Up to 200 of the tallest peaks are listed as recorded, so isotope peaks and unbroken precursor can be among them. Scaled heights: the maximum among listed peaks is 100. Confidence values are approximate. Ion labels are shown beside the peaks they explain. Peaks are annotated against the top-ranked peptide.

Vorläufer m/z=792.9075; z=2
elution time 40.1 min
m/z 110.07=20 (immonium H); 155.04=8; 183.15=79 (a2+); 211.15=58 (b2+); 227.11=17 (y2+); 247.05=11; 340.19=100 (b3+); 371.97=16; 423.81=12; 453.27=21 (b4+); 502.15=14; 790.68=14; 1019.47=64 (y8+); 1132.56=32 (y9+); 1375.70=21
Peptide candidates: {"PLEIIETYRENHA": "80%", "another sequence or form": "20%"}
Observed mass: 1583.800 Da

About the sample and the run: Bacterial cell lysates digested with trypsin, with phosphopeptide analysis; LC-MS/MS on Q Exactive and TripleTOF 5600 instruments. Conditions of this sample: organism: Helicobacter pylori. Enzymatic digestion was performed using trypsin.